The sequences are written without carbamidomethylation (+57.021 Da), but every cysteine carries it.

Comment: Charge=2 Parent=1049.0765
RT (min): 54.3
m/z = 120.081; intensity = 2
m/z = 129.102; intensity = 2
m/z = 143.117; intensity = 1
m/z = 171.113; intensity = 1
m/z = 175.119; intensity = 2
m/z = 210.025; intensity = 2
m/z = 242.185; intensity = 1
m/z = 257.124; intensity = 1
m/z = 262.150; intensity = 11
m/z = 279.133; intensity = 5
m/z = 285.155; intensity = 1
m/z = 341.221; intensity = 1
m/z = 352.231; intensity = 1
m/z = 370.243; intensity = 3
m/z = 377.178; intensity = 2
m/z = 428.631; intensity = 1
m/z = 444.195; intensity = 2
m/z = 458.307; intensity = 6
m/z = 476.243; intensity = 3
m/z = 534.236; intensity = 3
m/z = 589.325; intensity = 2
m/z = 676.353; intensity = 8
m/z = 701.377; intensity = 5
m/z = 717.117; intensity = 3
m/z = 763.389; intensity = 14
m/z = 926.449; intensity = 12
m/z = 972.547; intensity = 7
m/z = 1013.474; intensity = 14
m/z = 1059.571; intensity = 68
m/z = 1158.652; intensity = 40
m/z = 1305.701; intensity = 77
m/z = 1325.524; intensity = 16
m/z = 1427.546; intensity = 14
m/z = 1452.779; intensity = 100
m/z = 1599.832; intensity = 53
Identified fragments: 120.081 (imm F), 175.119 (y1), 242.185 (b2), 257.124 (internal-QQ), 352.231 (b3-18), 370.243 (b3), 458.307 (y4), 972.547 (y9), 1059.571 (y10), 1158.652 (y11), 1305.701 (y12), 1452.779 (y13), 1599.832 (y14)
Shortlist: {"LKQQFFFVSASIQDVLAR": "very strong"}
Modified residues: none
Chemical formula: C98H153N25O26
Calculated mass: 2096.1419 Da
Protein: Alpha-1,4 glucan phosphorylase (PPAR00522_LOCUS10682, A0A7S0V133)
Residues whose order the peaks leave open: L1-K2, A10-D14, V15-A17

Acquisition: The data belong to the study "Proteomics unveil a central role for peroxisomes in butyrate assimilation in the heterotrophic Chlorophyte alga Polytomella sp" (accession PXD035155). Organism(s): Polytomella sp. SAG 198.80. Sample conditions: strain: SAG 198.80; material: cells; medium: HBP medium with butyrate (1 gC/L); time: exponential growth phase. Enzymatic digestion was performed using trypsin. The peptides were measured on Q Exactive HF.